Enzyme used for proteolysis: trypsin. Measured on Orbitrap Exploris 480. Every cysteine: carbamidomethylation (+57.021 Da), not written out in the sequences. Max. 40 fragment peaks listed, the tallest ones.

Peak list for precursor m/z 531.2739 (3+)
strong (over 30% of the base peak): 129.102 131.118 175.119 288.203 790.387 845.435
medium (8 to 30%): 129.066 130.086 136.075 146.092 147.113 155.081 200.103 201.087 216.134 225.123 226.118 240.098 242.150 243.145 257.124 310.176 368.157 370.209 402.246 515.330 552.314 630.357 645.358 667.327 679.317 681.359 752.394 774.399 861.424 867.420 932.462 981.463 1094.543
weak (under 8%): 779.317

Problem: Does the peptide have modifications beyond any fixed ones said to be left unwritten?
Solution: No, none.

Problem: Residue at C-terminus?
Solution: The residue is lysine (K).

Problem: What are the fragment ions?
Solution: y1+ at 147.113, y2+ at 310.176, y4+ at 552.314, y5+ at 681.359, y6+ at 752.394, y7+ at 867.420, y8+ at 981.463, y9+ at 1094.543, b2+ at 242.150, b3+ at 370.209, y1-H2O+ at 129.102, y1-NH3+ at 130.086, y11-NH3++ at 667.327, b2-NH3+ at 225.123, Y immonium at 136.075

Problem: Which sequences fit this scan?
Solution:
  LQQQLNDAENKYK | very high, 99%

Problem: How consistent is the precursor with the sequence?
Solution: Theory gives m/z 531.2740; the error is then -0.2 ppm.

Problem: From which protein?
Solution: Centrosomal protein of 120 kDa (CEP120, Q8N960, Homo sapiens), residues 783 to 795.

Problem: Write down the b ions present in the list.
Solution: b2 and b3.